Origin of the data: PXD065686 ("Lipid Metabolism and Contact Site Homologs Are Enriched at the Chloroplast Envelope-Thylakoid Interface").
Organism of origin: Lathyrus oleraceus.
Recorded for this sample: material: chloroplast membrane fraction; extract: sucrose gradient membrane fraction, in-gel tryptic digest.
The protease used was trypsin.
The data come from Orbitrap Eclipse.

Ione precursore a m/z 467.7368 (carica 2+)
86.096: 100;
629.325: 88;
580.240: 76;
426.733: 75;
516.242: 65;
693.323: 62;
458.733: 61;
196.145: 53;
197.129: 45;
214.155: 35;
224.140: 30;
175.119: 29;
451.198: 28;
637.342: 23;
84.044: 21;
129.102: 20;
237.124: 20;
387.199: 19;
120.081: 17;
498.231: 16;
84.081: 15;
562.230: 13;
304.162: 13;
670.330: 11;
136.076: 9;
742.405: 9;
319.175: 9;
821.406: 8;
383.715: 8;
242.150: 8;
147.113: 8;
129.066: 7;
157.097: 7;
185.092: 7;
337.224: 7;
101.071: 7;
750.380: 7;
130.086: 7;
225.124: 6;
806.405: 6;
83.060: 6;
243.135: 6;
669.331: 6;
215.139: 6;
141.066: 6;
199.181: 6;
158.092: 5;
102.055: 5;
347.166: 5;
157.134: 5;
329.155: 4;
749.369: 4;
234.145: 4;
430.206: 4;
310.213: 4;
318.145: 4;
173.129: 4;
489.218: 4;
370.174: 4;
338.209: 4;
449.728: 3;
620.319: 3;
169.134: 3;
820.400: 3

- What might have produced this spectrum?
  1. QLIEM(+15.99)ER, probability 0.99

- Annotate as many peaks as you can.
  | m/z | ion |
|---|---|
| 175.12 | y1 +R |
| 304.16 | y2 +E |
| 451.20 | y3 +M(+15.99) |
| 580.24 | y4 +E |
| 693.32 | y5 +I |
| 347.17 | y5++ |
| 806.41 | y6 +L |
| 242.15 | b2 +QL |
| 158.09 | y1-NH3 |
| 387.20 | y3-CH4SO |
| 516.24 | y4-CH4SO |
| 562.23 | y4-H2O |
| 629.33 | y5-CH4SO |
| 742.41 | y6-CH4SO |
| 224.14 | b2-H2O |
| 225.12 | b2-NH3 |
| 337.22 | b3-H2O |
| 338.21 | b3-NH3 |
| 101.07 | a1 |
| 214.16 | a2 |
| 458.73 | parent-H2O++ |
| 215.14 | internal-IE-CO |
| 243.14 | internal-IE |
| 84.04 | E-H2O immonium |
| 86.10 | L/I immonium |
| 102.06 | E immonium |

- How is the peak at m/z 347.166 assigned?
  The ion at m/z 347.166 is y5++, corresponding to the last 5 residues (IEMER), charge 2+.

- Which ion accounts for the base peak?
  m/z 86.096 corresponds to L/I immonium, i.e. the immonium ion of leucine or isoleucine.

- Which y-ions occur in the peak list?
  y1, y2, y3, y4, y5 and y6.

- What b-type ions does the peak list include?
  b2.